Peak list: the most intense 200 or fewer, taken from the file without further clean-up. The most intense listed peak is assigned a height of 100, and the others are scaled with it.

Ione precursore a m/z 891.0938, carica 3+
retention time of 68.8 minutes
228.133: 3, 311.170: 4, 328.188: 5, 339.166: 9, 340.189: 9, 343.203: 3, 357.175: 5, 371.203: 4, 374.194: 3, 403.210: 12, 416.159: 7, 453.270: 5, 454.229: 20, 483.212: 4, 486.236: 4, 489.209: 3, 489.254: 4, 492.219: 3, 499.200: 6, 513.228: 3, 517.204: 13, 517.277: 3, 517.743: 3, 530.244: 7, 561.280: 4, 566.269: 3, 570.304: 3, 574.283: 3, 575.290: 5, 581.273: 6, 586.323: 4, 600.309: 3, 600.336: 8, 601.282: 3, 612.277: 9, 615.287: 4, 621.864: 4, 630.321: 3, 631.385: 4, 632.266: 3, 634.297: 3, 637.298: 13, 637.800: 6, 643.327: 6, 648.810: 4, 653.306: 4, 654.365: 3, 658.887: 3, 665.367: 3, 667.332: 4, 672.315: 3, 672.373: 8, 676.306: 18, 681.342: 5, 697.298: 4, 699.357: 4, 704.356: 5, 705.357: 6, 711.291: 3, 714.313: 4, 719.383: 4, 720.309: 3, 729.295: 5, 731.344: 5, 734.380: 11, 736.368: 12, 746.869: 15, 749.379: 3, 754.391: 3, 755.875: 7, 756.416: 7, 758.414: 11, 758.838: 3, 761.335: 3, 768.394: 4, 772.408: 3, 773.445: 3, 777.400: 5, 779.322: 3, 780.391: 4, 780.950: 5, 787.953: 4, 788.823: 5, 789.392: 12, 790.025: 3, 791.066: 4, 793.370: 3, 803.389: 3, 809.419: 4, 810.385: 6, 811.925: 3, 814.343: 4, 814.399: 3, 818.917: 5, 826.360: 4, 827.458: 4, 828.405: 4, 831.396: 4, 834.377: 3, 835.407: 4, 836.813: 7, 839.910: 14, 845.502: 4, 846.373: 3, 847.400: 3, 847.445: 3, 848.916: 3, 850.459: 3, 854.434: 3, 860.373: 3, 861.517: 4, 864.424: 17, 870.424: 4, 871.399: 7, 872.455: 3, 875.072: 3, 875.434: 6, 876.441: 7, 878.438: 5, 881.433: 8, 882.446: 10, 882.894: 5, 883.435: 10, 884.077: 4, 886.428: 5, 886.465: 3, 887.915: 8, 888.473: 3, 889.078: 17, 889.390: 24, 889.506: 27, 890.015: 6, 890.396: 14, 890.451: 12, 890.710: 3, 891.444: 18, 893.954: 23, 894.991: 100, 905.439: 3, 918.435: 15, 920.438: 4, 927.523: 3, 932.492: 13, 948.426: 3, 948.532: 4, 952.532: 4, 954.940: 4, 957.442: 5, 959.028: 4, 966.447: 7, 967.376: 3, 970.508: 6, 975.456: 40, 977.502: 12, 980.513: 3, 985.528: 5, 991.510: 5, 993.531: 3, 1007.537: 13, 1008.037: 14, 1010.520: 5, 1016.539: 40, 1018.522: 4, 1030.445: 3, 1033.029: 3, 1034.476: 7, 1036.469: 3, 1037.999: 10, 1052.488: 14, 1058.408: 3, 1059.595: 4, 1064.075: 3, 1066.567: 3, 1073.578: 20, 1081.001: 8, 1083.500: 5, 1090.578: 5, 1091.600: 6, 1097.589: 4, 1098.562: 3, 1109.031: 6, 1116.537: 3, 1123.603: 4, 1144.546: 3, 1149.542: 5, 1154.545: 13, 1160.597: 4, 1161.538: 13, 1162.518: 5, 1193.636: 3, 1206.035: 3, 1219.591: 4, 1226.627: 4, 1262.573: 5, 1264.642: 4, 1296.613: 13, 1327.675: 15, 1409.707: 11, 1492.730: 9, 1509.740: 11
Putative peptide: TPSPAPGLDESPFITWGEIDGTPMR
Confidence: 0.99
Other candidates: none in contention
Modifications: none
Chemical formula: C119H179N29O39S
Backbone bonds with an ion: 12 of 24
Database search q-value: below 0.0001
Protein match: DGCR14-like protein (F17A17.13, Q9S7V6)
Observed mass: 2670.260 Da
Residues the ladder does not order: T1-A5, P6-S11, G21-T22, P23-R25
Ion assignments:
y3: 403.210
b5: 454.229
internal-WGEI: 486.236
y5: 561.280
y10++: 581.273
y6: 676.306
y7: 789.392
y14++: 810.385
y8: 918.435
y9-H2O: 957.442
y9: 975.456
b11-H2O: 1034.476
b11: 1052.488
b12: 1149.542
y10: 1161.538
y11: 1262.573
b13: 1296.613
b14: 1409.707
b15-H2O: 1492.730

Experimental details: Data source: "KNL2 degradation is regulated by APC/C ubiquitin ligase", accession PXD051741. Species: Arabidopsis thaliana. Sample details: extract: IgG bead affinity purification, in-gel tryptic digest. Proteins were subjected to digestion with trypsin. MS/MS acquired on maXis.